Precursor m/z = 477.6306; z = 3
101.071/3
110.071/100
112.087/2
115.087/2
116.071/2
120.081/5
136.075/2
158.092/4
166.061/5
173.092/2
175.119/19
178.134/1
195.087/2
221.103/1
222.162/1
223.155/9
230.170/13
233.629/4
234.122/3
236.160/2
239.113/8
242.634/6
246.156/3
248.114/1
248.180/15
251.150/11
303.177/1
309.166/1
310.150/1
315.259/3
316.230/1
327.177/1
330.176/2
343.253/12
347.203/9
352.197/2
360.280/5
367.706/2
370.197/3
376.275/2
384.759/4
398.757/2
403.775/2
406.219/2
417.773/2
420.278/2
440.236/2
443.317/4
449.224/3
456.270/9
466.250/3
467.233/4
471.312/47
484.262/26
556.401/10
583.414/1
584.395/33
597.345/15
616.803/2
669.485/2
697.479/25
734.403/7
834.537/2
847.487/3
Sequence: [TMT6plex]-LQILHIHTAR
Estimated confidence: near certain
Modifications: a TMT 6/10/11-plex tag on the N-terminus | Chemical formula: C62[13C]4H112N19[15N]O15 | Calculated monoisotopic mass: 1429.8721 Da | Matched intensity: 83% | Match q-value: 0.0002 | Protein: Vesicle-fusing ATPase (Nsf, P46460) | Location: 404-413 | Precursor neutral mass: 1429.870 Da
Fragment matches: 101.071 imm Q | 110.071 imm H | 112.087 imm R-NH3 | 158.092 y1-NH3 | 173.092 int. TA | 175.119 y1 | 221.103 int. HT-H2O | 223.155 int. LH-CO | 230.170 whole tag | 233.629 y4-H2O++ | 234.122 y4-NH3++ | 239.113 int. HT | 242.634 y4++ | 246.156 y2 | 251.150 int. LH | 310.150 int. HTA | 315.259 a1 | 330.176 y3-NH3 | 343.253 b1 | 347.203 y3 | 352.197 int. IHT | 367.706 y6++ | 417.773 b5++ | 443.317 a2 | 466.250 y4-H2O | 467.233 y4-NH3 | 471.312 b2 | 484.262 y4 | 556.401 a3 | 584.395 b3 | 597.345 y5 | 669.485 a4 | 697.479 b4 | 734.403 y6 | 834.537 b5 | 847.487 y7

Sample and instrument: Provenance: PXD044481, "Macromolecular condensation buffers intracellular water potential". The sample was prepared from Mus musculus. Conditions of this sample: material: primary lung fibroblasts; tmt channels: control, hypoosmotic, hyperosmotic, low temperature, high temperature (duplicates) mixed in one run. Digestion was done with trypsin. Spectra were recorded on Q Exactive using HCD fragmentation.